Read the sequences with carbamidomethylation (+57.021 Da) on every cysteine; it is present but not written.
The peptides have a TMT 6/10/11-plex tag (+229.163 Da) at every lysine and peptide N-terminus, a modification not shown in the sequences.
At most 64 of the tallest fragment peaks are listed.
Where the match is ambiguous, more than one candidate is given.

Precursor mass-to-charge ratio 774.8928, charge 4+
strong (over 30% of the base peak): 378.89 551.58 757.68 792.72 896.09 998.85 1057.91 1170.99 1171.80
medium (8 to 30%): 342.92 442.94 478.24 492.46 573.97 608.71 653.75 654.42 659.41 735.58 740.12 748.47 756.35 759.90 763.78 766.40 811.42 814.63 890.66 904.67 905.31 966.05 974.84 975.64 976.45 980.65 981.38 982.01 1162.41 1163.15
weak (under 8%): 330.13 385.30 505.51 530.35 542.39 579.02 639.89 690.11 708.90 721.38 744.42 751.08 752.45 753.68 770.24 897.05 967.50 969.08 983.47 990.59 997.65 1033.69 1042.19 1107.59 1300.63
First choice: ARPSDQVYCYNPVTDSWSTVRPLR 0.99
Theoretical neutral mass: 3095.5450 Da; Error: -0.9 ppm; Explained intensity: 65%; Backbone bonds with an ion: 13 of 23; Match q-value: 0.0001; Protein match: Kelch repeat and BTB domain-containing protein 11 (Kbtbd11, Q8BNW9); Species: Mus musculus
Fragment annotation: 378.89 b5 2+, 385.30 y3, 442.94 b6 2+, 492.46 b7 2+, 505.51 y13 3+, 551.58 y9 2+, 573.97 b8 2+, 653.75 b9 2+, 659.41 y11 2+, 708.90 y12 2+, 735.58 b10 2+, 748.47 y13-H2O 2+, 756.35 b5, 757.68 y13 2+, 792.72 b11 2+, 811.42 y7-NH3, 814.63 y14 2+, 890.66 b13 2+, 896.09 y15 2+, 974.84 b23 3+, 983.47 b7, 997.65 y8-NH3, 998.85 b15 2+, 1042.19 b16 2+, 1057.91 y17 2+, 1170.99 y19 2+, 1300.63 y11-NH3

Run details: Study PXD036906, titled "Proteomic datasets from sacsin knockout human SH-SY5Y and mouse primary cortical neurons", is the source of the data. The sample was prepared from Mus musculus. The digest was prepared with trypsin. Fragmentation: CID. The fragment scans are low resolution (about ±0.5 m/z).